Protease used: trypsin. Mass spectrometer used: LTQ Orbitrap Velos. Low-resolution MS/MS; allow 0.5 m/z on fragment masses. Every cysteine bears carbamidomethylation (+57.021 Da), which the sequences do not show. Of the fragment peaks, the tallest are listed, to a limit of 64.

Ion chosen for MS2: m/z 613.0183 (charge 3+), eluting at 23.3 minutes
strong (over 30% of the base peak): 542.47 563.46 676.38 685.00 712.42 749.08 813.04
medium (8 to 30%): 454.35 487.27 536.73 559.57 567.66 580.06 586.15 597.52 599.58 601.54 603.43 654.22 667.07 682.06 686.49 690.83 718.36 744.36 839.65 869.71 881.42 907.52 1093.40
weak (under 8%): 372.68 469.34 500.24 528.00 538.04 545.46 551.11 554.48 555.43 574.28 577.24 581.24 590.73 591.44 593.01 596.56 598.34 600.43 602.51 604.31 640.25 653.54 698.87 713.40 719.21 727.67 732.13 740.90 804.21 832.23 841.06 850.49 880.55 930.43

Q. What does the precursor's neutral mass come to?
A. A neutral mass of 1836.033 Da follows from (m/z − 1.00728) × 3.

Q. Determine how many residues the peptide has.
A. It contains 15 residues.

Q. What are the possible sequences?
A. {"VLKKQDAFYKEQLAR": "very high, 99%"}

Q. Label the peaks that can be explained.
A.
- 372.68: y6++
- 454.35: y7++
- 469.34: b4
- 487.27: y4
- 528.00: y8++
- 542.47: y13+++
- 563.46: y9++
- 580.06: y14+++
- 597.52: b5
- 667.07: b11-H2O++
- 685.00: y11++
- 712.42: b6
- 713.40: b6 isotope
- 744.36: y6
- 749.08: y12++
- 813.04: y13++
- 869.71: y14++
- 907.52: y7

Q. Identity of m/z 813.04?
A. The signal at m/z 813.04 is annotated y13++: the last 13 residues (KKQDAFYKEQLAR), charge 2+.

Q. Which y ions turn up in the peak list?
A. y4, y6, y7, y8, y9, y11, y12, y13 and y14.

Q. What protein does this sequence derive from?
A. MICOS complex subunit MIC19 (CHCHD3, Q9NX63), residues 133 to 147.